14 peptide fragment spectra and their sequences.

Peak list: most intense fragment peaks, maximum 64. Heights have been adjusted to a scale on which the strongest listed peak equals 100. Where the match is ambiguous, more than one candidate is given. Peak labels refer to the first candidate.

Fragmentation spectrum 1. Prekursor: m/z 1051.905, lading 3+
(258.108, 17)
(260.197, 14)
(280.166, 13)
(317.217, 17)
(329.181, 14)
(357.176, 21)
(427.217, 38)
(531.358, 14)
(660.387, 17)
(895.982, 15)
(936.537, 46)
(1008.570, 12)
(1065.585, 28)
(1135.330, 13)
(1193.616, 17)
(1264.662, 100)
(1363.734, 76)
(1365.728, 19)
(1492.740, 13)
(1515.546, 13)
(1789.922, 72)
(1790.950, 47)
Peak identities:
260.197 y2+
317.217 y3+
531.358 y5+
660.387 y6+
936.537 y8+
1065.585 y9+
1264.662 y11+
1363.734 y12+
258.108 b3+
357.176 b4+
1790.950 b19+
329.181 a4+
427.217 int PSIE
Peptide: AEGVPIEGLTIGAGVPSIEVAQEYIETLGLK
Assignment confidence: 0.90
Runners-up: none found

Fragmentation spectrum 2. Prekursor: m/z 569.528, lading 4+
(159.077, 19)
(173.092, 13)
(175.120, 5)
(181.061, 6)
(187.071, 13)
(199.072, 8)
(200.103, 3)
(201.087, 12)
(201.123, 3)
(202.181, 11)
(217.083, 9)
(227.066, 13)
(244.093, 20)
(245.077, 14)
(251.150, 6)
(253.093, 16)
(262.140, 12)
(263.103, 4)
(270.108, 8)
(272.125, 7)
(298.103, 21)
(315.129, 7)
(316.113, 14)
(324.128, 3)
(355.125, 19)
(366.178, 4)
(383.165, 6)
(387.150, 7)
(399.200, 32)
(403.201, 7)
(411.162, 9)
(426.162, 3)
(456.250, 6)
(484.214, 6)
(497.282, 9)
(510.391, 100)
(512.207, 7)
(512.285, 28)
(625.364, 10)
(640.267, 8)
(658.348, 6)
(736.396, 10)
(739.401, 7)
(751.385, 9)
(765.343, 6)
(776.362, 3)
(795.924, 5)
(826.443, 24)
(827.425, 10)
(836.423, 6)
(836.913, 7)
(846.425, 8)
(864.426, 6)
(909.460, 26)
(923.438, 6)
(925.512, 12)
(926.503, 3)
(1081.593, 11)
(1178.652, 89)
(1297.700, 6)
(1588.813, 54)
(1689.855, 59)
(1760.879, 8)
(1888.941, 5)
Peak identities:
262.140 y2+
399.200 y3+
200.103 y3++
512.285 y4+
625.364 y5+
739.401 y6+
826.443 y7+
925.512 y8+
1081.593 y10+
1178.652 y11+
658.348 y12++
751.385 y14++
1588.813 y15+
1689.855 y16+
1760.879 y17+
909.460 y18++
1888.941 y19+
272.125 b3+
387.150 b4+
1297.700 y12-H2O+
836.423 y16-H2O++
836.913 y16-NH3++
159.077 int SA
173.092 int AT
187.071 int DA
201.087 int AE
217.083 int ED-CO
227.066 int ED-H2O
244.093 int DAG
245.077 int ED
251.150 int LH
253.093 int DH
298.103 int AED-H2O
315.129 int DAGA
316.113 int AED
324.128 int ADH
366.178 int LHD
411.162 int SADH
Peptide: AAEDAGATSADHPGVVSNILHDK
Assignment confidence: 0.99
Runners-up: none found

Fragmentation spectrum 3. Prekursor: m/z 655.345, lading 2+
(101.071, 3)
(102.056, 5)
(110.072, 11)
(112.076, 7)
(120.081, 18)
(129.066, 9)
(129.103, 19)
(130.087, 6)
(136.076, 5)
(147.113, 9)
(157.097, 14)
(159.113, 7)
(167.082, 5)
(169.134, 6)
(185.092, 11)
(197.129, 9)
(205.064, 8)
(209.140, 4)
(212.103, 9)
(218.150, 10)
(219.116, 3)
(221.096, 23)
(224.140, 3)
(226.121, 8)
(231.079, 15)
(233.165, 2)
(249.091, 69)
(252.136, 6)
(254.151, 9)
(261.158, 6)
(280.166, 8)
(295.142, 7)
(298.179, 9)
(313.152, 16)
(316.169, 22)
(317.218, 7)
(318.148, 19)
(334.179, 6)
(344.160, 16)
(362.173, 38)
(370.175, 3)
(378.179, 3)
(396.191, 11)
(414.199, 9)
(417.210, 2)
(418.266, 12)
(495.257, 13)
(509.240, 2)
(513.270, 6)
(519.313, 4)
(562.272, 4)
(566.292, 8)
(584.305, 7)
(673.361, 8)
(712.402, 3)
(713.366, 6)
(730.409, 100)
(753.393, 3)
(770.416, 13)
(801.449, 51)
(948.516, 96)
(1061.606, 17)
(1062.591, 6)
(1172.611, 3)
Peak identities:
147.113 y1+
218.150 y2+
317.218 y3+
418.266 y4+
519.313 y5+
730.409 y7+
801.449 y8+
948.516 y9+
1061.606 y10+
249.091 b2+
362.173 b3+
509.240 b4+
129.103 y1-H2O+
130.087 y1-NH3+
712.402 y7-H2O+
185.092 b2-CH4SO+
231.079 b2-H2O+
298.179 b3-CH4SO+
344.160 b3-H2O+
562.272 b5-H2O+
221.096 a2+
334.179 a3+
212.103 int PN
233.165 int IF-CO
261.158 int IF
295.142 int PNT-H2O
313.152 int PNT
414.199 int PNTT
513.270 int PNTTV
584.305 int PNTTVA
120.081 F immonium
Peptide: M(ox)TIFAPNTTVAK
Assignment confidence: 0.99
Runners-up: none found

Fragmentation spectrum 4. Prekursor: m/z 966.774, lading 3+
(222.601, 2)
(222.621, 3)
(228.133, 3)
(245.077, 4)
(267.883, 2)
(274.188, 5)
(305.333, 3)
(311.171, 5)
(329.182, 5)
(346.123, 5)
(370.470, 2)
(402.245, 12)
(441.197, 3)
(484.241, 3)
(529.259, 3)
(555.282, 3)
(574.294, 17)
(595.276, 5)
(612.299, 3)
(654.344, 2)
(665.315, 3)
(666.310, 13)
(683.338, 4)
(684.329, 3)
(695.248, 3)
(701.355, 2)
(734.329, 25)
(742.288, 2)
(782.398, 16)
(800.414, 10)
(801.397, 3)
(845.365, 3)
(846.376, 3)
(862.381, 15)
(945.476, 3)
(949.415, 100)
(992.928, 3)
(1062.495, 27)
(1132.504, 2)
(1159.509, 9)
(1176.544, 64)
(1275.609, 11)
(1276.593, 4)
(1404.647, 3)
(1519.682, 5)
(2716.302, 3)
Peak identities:
274.188 y2+
402.245 y3+
574.294 y5+
734.329 y6+
862.381 y7+
949.415 y8+
1062.495 y9+
1176.544 y10+
1275.609 y11+
1404.647 y12+
1519.682 y13+
329.182 b3+
529.259 b5+
701.355 b7+
800.414 b8+
845.365 y7-NH3+
1159.509 y10-NH3+
311.171 b3-H2O+
441.197 b4-NH3+
612.299 b6-H2O+
683.338 b7-H2O+
684.329 b7-NH3+
782.398 b8-H2O+
945.476 b9-H2O+
1132.504 b11-NH3+
228.133 int NI
245.077 int ED
346.123 int TED
Peptide: QTVEATAVYGETEDEVNISQC(cam)GDQVR
Assignment confidence: 0.99
Runners-up: none found

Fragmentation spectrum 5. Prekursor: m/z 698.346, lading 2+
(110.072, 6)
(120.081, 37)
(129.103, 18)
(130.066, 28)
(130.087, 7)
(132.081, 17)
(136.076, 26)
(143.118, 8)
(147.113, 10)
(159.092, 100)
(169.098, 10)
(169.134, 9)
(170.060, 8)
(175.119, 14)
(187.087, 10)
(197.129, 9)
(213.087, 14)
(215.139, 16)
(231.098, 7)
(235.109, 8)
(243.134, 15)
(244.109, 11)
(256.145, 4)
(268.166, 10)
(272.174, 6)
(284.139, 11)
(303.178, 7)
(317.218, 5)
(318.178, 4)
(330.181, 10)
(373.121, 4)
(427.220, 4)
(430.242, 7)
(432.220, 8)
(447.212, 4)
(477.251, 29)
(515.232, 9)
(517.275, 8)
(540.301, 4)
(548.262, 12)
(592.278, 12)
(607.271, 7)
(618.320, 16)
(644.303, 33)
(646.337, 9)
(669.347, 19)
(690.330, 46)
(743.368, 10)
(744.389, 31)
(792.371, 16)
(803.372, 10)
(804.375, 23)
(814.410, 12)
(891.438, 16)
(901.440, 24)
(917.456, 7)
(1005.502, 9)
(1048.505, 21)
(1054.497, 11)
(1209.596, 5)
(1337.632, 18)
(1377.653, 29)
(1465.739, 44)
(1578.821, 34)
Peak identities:
175.119 y1+
303.178 y2+
432.220 y3+
644.303 y5+
743.368 y6+
814.410 y7+
901.440 y8+
1048.505 y9+
235.109 b2+
330.181 b3-H2O+
477.251 b4-H2O+
268.166 int AVP
120.081 F immonium
Peptide: FSIFSAVPDEQR
Assignment confidence: 0.99
Runners-up: none found

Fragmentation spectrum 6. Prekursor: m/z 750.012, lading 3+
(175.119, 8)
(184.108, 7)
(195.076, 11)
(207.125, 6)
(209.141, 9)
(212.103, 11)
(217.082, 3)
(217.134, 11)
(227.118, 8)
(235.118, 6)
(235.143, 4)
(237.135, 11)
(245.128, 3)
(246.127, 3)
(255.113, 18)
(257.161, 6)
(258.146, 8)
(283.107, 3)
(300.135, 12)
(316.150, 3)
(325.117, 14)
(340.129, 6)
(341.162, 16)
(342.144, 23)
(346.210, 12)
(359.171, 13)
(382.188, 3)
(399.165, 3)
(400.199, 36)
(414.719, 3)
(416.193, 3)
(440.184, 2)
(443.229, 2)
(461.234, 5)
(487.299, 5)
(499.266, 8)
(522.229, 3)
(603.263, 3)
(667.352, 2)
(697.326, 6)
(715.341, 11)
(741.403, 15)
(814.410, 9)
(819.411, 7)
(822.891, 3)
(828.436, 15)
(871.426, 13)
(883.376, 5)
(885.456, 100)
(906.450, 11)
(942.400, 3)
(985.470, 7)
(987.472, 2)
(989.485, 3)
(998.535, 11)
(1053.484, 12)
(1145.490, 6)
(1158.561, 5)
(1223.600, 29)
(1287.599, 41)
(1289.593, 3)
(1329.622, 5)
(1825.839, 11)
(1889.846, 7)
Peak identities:
346.210 y3+
461.234 y4+
819.411 y8+
906.450 y9+
1053.484 y10+
1287.599 y12+
1889.846 y19+
212.103 b2+
359.171 b3+
416.193 b4+
257.161 y2-H2O+
258.146 y2-NH3+
443.229 y4-H2O+
989.485 y10-CH4SO+
1223.600 y12-CH4SO+
1825.839 y19-CH4SO+
195.076 b2-NH3+
341.162 b3-H2O+
342.144 b3-NH3+
399.165 b4-NH3+
184.108 a2+
316.150 int SLD
Peptide: NPFGGGNAM(ox)VPHM(ox)SGTSLDAQK
Assignment confidence: 0.90
Runners-up: none found

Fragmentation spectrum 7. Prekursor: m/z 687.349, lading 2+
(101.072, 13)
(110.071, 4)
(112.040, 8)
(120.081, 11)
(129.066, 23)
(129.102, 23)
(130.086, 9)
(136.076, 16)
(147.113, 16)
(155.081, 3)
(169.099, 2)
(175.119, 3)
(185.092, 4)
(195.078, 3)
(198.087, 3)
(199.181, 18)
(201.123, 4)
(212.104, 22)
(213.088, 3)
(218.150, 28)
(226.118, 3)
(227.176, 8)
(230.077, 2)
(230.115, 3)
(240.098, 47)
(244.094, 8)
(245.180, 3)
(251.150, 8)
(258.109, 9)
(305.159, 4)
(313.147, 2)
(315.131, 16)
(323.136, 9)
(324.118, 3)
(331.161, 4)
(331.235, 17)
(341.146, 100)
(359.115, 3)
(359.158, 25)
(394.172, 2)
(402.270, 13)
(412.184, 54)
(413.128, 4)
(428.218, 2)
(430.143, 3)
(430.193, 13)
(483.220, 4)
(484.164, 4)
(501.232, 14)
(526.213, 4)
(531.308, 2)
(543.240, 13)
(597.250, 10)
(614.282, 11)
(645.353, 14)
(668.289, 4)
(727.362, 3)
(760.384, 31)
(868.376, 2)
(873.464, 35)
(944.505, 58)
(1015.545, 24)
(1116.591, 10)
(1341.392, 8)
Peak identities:
147.113 y1+
218.150 y2+
331.235 y3+
402.270 y4+
531.308 y5+
645.353 y6+
760.384 y7+
873.464 y8+
944.505 y9+
1015.545 y10+
1116.591 y11+
258.109 b2+
359.158 b3+
430.193 b4+
501.232 b5+
129.102 y1-H2O+
130.086 y1-NH3+
201.123 y2-NH3+
240.098 b2-H2O+
341.146 b3-H2O+
412.184 b4-H2O+
483.220 b5-H2O+
230.115 a2+
331.161 a3+
230.077 int DN
244.094 int NE
315.131 int NEA
428.218 int NEAI
101.072 Q immonium
Peptide: (ac)-SQTAALDNEAIAK
Assignment confidence: 0.99
Runners-up: none found

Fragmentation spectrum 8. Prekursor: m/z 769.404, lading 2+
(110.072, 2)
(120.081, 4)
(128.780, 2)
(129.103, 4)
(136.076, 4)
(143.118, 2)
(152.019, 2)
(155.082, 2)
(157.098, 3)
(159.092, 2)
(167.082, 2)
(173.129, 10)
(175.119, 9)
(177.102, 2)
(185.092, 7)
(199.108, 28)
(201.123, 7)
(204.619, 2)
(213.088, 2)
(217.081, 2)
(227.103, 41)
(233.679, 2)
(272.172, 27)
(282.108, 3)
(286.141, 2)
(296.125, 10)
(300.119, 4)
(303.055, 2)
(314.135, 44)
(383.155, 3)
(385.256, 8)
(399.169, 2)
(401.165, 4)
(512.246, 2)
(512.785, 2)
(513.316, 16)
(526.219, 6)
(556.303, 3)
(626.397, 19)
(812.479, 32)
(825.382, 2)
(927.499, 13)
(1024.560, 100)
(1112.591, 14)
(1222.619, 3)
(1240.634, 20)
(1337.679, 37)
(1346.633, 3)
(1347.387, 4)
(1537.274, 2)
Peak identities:
175.119 y1+
272.172 y2+
385.256 y3+
513.316 y4+
626.397 y5+
812.479 y6+
927.499 y7+
1024.560 y8+
512.785 y8++
556.303 y9++
1240.634 y10+
1337.679 y11+
201.123 b2+
1222.619 y10-H2O+
173.129 a2+
157.098 int SP-CO
167.082 int SP-H2O
185.092 int SP
199.108 int PE-CO
213.088 int PD
217.081 int ES
227.103 int PE
282.108 int SPD-H2O
296.125 int SPE-H2O
300.119 int SPD
314.135 int SPE
399.169 int PDW
401.165 int SPES
526.219 int PESPD
159.092 W immonium
Peptide: ISPESPDWIQIPR
Assignment confidence: 0.99
Runners-up: none found

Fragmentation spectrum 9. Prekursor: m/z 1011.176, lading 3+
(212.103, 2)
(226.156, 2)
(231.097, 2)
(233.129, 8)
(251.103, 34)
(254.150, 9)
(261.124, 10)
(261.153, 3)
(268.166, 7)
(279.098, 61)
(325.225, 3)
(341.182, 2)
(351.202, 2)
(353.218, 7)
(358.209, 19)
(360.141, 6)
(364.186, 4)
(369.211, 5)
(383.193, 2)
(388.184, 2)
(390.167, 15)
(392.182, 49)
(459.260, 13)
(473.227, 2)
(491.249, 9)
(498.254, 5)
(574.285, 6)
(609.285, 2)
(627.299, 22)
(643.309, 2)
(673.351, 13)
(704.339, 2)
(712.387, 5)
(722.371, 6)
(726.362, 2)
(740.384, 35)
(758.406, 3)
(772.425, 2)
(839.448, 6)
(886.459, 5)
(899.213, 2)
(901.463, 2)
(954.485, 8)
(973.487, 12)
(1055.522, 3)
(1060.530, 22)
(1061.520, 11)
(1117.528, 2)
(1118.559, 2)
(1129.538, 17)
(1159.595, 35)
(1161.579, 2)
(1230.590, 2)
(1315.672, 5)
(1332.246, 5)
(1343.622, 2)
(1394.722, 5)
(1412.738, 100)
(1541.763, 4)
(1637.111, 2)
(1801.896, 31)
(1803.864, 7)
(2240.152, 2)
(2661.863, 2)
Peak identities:
261.153 y2+
358.209 y3+
459.260 y4+
574.285 y5+
673.351 y6+
772.425 y7+
886.459 y8+
973.487 y9+
1060.530 y10+
1159.595 y11+
1315.672 y13+
1412.738 y14+
1541.763 y15+
1801.896 y17+
901.463 y17++
279.098 b2+
392.182 b3+
491.249 b4+
758.406 b7+
1117.528 b10+
341.182 y3-NH3+
1394.722 y14-H2O+
740.384 b7-H2O+
251.103 a2+
364.186 a3+
212.103 int PN
231.097 int TE
233.129 int PY-CO
254.150 int PGV
261.124 int PY
268.166 int VPA
353.218 int PGVV
360.141 int TEE
369.211 int PAVT
383.193 int EPGV
388.184 int VSSN
390.167 int PYE
473.227 int TEEL
498.254 int PAVTE
627.299 int PAVTEE
643.309 int PYEPGV
Peptide: DYIVPAVTEELPYEPGVVSSNVVDTPNK
Assignment confidence: 0.99
Runners-up: none found

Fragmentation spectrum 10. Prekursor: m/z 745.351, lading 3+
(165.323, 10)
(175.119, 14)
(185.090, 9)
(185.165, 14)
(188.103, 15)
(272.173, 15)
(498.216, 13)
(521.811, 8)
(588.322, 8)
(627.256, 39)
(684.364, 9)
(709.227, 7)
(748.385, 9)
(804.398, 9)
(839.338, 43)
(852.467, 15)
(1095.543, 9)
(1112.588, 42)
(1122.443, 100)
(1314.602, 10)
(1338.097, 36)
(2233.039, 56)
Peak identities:
175.119 y1+
498.216 y3+
627.256 y4+
839.338 y6+
1122.443 y9+
1112.588 b10+
804.398 b15++
185.165 a2+
Peptide: VLNRPGGFRDPGEPDEYC(cam)R
Assignment confidence: 0.90
Runners-up: none found

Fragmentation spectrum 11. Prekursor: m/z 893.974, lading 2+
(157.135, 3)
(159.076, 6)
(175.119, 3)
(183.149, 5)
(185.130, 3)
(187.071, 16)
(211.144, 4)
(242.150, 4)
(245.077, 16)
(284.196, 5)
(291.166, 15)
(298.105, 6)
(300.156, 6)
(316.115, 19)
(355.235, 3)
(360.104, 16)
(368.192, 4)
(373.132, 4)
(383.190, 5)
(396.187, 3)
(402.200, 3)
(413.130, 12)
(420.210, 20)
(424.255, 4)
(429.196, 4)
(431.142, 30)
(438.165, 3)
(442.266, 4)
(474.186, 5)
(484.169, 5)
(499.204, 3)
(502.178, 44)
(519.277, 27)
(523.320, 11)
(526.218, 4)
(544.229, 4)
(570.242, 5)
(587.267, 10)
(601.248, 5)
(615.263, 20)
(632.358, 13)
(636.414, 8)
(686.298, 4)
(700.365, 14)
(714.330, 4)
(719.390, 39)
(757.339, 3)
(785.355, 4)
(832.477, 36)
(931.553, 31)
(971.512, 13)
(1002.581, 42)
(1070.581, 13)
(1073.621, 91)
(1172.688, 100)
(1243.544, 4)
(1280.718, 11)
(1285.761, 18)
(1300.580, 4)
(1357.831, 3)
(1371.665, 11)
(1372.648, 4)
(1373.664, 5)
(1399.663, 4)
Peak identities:
291.166 y3+
420.210 y4+
519.277 y5+
632.358 y6+
719.390 y7+
832.477 y8+
931.553 y9+
1002.581 y10+
1073.621 y11+
1172.688 y12+
1285.761 y13+
187.071 b2+
316.115 b3+
431.142 b4+
502.178 b5+
615.263 b6+
714.330 b7+
402.200 y4-H2O+
298.105 b3-H2O+
413.130 b4-H2O+
484.169 b5-H2O+
159.076 a2+
474.186 a5+
587.267 a6+
157.135 int AI-CO
185.130 int AI
242.150 int VAA
245.077 int DE
284.196 int AIV
300.156 int DAI
355.235 int AIVA
360.104 int DED
429.196 int EDAI
Peptide: ADEDAIVAAVLSIVEGSK
Assignment confidence: 0.99
Runners-up: none found

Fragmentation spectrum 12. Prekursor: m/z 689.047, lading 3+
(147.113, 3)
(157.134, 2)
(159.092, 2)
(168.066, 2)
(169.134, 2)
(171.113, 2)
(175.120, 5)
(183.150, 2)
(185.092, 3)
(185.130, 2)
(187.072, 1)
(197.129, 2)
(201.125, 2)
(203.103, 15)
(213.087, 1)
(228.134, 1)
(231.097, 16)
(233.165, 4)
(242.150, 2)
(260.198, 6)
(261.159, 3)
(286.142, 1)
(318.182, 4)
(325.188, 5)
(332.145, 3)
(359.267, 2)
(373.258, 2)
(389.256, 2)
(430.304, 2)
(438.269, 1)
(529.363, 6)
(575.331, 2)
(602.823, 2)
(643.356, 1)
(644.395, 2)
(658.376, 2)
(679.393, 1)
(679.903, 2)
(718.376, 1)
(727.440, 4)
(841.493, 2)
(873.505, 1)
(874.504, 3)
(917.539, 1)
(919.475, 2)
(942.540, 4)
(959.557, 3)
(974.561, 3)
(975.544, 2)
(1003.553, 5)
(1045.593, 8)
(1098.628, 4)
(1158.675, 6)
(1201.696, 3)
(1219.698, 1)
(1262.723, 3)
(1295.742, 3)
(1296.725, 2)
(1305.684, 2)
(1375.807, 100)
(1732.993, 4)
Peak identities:
147.113 y1+
260.198 y2+
727.440 y6+
874.504 y7+
1003.553 y8+
919.475 y15++
658.376 b6+
718.376 b12++
Peptide: KVTTEVFEKEFPQLEIK
Assignment confidence: 0.90
Runners-up: none found
Likely co-fragmented peptide: TETPVQLHLATTQDVAVLK (3+, m/z 688.72): b2+ 231.097, b3+ 332.145, y3+ 359.267, y4+ 430.304, y6+ 644.395, y8+ 873.505, y10+ 1045.593, y11+ 1158.675, y12+ 1295.742, y16+ 1732.993

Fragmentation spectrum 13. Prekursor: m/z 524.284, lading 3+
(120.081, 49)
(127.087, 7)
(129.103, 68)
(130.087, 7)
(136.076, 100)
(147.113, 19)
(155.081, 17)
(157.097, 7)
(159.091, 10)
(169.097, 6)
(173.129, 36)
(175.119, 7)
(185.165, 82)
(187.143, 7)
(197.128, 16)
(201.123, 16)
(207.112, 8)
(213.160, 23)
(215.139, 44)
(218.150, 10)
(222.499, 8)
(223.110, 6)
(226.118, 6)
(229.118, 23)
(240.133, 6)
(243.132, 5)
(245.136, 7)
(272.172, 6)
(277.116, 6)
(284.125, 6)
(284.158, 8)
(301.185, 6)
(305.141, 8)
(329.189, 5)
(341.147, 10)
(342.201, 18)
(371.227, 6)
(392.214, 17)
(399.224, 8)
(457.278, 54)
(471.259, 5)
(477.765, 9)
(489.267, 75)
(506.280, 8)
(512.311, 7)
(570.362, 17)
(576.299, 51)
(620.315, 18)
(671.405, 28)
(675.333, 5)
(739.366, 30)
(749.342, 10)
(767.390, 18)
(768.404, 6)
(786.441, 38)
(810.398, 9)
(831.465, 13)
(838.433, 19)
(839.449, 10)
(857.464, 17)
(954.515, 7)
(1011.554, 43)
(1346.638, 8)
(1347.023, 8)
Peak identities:
175.119 y1+
272.172 y2+
329.189 y3+
767.390 y7+
838.433 y8+
620.315 b5+
127.087 b3-H2O++
786.441 b7-H2O+
120.081 F immonium
136.076 Y immonium
159.091 W immonium
Peptide: KAAYWIAFGPHGPR
Assignment confidence: 0.90
Runners-up: none found

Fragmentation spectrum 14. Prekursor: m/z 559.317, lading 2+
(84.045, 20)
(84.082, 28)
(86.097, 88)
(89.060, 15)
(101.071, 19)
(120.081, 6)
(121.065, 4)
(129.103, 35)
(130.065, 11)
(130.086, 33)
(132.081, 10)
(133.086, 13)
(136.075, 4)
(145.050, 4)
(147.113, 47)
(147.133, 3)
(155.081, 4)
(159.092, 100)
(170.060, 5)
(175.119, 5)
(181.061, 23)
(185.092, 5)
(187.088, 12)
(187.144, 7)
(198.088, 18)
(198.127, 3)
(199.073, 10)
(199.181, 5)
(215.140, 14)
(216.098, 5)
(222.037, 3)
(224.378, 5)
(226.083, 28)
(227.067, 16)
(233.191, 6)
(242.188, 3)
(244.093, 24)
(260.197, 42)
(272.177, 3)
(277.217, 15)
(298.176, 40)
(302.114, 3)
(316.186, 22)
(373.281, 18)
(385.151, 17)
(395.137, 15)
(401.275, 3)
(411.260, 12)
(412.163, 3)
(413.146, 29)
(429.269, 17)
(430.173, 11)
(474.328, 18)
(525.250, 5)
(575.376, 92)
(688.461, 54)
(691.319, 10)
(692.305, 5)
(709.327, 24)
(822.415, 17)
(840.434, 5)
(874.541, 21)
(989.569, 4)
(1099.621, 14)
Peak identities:
147.113 y1+
260.197 y2+
373.281 y3+
474.328 y4+
575.376 y5+
688.461 y6+
874.541 y7+
989.569 y8+
244.093 b2+
430.173 b3+
129.103 y1-H2O+
130.086 y1-NH3+
242.188 y2-H2O+
226.083 b2-H2O+
227.067 b2-NH3+
412.163 b3-H2O+
413.146 b3-NH3+
525.250 b4-H2O+
840.434 b7-H2O+
101.071 a1+
216.098 a2+
187.144 int LT-CO
215.140 int LT
298.176 int LTT-H2O
302.114 int DW
316.186 int LTT
429.269 int LTTL
84.045 Q-NH3 immonium
84.082 K-NH3 immonium
86.097 L/I immonium
159.092 W immonium
Peptide: QDWLTTLIK
Assignment confidence: 0.99
Runners-up: none found

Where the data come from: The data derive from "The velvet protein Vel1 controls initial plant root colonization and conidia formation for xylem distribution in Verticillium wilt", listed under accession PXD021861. Source species: Verticillium dahliae JR2. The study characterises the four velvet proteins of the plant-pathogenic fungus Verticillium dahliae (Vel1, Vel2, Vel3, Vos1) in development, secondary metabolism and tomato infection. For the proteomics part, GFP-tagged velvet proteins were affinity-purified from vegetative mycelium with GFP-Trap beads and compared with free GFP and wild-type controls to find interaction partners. Enzyme used for proteolysis: trypsin. The experiment used Q Exactive HF as its mass spectrometer. Where isotope peaks gave a fragment's charge, it was converted to its singly charged m/z.